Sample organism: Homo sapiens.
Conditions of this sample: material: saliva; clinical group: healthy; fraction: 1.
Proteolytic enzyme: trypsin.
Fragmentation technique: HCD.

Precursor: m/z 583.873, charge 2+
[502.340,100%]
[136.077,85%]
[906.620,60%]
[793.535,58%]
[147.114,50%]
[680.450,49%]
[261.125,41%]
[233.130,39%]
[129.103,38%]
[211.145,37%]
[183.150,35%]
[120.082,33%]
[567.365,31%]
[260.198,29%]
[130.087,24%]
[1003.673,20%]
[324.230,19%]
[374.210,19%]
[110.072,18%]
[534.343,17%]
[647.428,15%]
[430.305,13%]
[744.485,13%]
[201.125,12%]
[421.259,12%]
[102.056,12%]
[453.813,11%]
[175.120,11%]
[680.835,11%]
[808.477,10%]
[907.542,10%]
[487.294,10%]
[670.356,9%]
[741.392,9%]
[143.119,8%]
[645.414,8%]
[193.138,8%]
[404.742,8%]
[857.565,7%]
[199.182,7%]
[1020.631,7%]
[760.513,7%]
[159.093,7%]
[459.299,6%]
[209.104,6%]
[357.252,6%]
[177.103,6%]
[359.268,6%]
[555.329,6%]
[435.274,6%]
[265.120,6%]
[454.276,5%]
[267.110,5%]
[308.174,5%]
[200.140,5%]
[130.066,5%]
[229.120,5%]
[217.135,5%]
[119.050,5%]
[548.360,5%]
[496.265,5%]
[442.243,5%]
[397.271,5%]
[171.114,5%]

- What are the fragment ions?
  - 147.11: y1
- 260.20: y2
- 359.27: y3
- 430.31: y4
- 567.37: y5
- 680.45: y6
- 793.54: y7
- 397.27: y7(2+)
- 906.62: y8
- 453.81: y8(2+)
- 1003.67: y9
- 502.34: y9(2+)
- 261.13: b2
- 374.21: b3
- 487.29: b4
- 808.48: b7
- 404.74: b7(2+)
- 907.54: b8
- 454.28: b8(2+)
- 1020.63: b9
- 129.10: y1-H2O
- 130.09: y1-NH3
- 233.13: a2
- 459.30: a4
- 143.12: AV-CO internal
- 171.11: AV internal
- 183.15: PL-CO internal
- 209.10: HA internal
- 211.15: PL internal
- 308.17: HAV internal
- 324.23: PLL internal
- 421.26: LHAV internal
- 435.27: LLHA internal
- 645.41: PLLLHA internal
- 110.07: immonium H
- 136.08: immonium Y

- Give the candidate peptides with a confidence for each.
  {"YPLLLHAVLK": "99%"}

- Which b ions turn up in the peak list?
  b2, b3, b4, b7, b8 and b9.

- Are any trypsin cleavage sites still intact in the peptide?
  Zero missed sites.